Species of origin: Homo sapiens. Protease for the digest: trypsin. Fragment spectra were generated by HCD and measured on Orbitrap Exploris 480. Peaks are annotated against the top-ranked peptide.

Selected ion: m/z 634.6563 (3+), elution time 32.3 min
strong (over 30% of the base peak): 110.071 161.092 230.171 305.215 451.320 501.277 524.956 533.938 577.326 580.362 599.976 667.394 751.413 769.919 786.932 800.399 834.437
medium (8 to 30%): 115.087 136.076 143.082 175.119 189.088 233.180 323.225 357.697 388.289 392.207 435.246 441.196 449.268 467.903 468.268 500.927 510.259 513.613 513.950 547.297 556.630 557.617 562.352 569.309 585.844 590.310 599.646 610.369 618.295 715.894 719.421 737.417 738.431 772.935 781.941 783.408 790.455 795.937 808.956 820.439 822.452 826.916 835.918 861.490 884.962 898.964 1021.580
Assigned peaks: 110.07 imm(H); 786.93 b13-H3PO4^2; 751.41 b12-H3PO4^2; 577.33 b3; 161.09 y2; 305.22 cleaved tag; 800.40 b12^2; 822.45 b14-H3PO4^2; 143.08 y2-H2O; 392.21 b5-H3PO4^2; 783.41 b5-H3PO4; 441.20 b5^2; 715.89 b11-H3PO4^2; 1021.58 y11; 357.70 b4^2; 618.30 b8^2; 826.92 b13-H2O^2; 835.92 b13^2; 449.27 b2; 569.31 b8-H3PO4^2
Proposed sequence: [+304.2071]-GSQHS[+79.9663]PTRPPVAAAAA
Conf.: 99%
Modified residues: a TMTpro tag on the N-terminus and phosphorylation on S5
Molecular formula: C72[13C]7H130N23[15N]2O27P
Theoretical neutral mass: 1900.9481 Da
Observed mass: 1900.947 Da
Cleavage: one end was not made by the enzyme
Order not shown by the fragments: G1-S2, P6-R8, P9-A12